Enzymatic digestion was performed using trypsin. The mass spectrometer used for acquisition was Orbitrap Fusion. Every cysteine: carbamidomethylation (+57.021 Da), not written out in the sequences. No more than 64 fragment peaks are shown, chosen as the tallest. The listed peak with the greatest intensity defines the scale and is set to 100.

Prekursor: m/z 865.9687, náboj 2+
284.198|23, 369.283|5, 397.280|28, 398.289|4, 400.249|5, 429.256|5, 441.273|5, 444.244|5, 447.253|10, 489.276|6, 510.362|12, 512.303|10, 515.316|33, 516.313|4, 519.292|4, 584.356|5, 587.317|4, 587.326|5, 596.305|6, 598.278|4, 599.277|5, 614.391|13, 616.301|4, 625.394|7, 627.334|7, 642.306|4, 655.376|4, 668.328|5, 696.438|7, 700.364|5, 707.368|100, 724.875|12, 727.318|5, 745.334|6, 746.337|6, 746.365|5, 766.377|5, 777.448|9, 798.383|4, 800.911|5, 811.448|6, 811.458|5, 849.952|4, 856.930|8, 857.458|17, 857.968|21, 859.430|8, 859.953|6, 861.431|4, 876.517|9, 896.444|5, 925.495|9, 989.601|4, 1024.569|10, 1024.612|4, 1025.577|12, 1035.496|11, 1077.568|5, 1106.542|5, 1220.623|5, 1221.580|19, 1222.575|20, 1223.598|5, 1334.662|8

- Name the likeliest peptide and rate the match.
  #1 LAVLIDADNVPYSNVK: confident, 99%

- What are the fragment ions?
  b3 (284.198) | a4 (369.283) | b4 (397.280) | int. VLID (441.273) | y4 (447.253) | b5 (510.362) | b6 (625.394) | b7 (696.438) | y6 (707.368) | y15-NH3²⁺ (800.911) | b8 (811.458) | parent-NH3²⁺ (857.458) | b9 (925.495) | b10 (1024.569) | b10 isotope (1025.577) | y9 (1035.496) | y10 (1106.542) | y11 (1221.580) | y11 isotope (1222.575) | y12 (1334.662)

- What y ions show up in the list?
  y4, y6, y9, y10, y11 and y12.

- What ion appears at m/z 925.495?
  Identity of m/z 925.495: b9 - the first 9 residues (LAVLIDADN), charge 1+.